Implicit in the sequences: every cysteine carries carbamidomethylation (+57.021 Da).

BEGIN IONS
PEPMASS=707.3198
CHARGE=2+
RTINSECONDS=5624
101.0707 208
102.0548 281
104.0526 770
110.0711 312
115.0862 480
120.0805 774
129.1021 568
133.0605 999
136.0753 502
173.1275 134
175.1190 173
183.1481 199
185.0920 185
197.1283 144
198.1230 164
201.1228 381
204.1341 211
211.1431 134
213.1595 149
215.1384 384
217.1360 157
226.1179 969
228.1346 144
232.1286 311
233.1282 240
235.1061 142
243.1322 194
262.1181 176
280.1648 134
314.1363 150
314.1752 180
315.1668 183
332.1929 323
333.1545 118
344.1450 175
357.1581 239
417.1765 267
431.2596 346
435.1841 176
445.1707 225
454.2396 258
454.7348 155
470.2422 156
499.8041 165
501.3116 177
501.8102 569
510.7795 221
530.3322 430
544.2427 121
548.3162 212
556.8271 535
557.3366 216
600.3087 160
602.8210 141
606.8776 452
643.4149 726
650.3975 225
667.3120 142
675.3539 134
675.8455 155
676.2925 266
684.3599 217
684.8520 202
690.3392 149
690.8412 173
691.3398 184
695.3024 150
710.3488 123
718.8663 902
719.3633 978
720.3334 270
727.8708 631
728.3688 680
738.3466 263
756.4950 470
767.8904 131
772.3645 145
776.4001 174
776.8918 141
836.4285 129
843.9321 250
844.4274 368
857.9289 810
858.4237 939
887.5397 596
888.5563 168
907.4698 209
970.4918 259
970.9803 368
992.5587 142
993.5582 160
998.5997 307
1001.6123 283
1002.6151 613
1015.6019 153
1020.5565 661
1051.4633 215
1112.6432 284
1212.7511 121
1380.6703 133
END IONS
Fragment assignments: {"a1": 102.05, "imm. M": 104.05, "imm. F": 120.08, "y1": 133.06, "imm. Y": 136.08, "a2": 215.14, "y2": 232.13, "b2": 243.13, "b3": 314.18, "y6": 676.29, "a6": 710.35, "b6-H2O": 720.33, "b6": 738.35, "b9": 1051.46}
Top candidate: ELAFNYPSEMVN (0.60)

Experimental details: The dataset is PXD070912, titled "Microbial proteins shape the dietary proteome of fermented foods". Sample details: material: tempeh; extract: SDS lysate, S-Trap tryptic peptides. Proteolytic enzyme: trypsin. Note that the data were acquired on Orbitrap Exploris 480 with HCD fragmentation.